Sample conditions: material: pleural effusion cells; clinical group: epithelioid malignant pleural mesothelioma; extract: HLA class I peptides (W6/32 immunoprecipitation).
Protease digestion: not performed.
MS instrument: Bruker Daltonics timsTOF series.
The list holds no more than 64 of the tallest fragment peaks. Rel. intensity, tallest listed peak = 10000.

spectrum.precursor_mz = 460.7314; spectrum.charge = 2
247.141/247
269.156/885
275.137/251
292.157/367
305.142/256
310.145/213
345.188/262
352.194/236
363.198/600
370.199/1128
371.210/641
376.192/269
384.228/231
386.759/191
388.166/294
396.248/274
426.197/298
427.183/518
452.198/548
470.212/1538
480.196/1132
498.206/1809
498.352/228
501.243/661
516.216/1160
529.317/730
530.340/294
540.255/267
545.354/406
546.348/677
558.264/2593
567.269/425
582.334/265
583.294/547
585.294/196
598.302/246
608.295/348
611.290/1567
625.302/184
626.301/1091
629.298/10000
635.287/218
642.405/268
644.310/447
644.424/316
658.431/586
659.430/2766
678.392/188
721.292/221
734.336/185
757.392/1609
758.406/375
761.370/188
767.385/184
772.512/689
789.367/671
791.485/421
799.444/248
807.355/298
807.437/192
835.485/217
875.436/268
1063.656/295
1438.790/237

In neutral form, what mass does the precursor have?
919.448 Da, which is the difference m/z − 1.00728 multiplied by 2.

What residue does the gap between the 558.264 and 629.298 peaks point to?
Observed difference: 71.034. Matching residue: alanine (A). Residue mass: 71.037.

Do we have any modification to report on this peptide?
No, none to report.

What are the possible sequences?
YKAGMTHI (confident)

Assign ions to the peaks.
y2: 269.156
b2-NH3: 275.137
b2: 292.157
b3-H2O: 345.188
y3-H2O: 352.194
b3: 363.198
y3: 370.199
y4: 501.243
y5-H2O: 540.255
y5: 558.264
y6-H2O: 611.290
y6: 629.298
b6-NH3: 635.287
y7: 757.392
y7 M+1: 758.406
a7: 761.370
b7: 789.367

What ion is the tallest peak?
m/z 629.298: y6, the last 6 residues (AGMTHI), charge 1+.

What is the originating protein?
Large ribosomal subunit protein uL3 (RPL3, P39023), residues 49 to 56.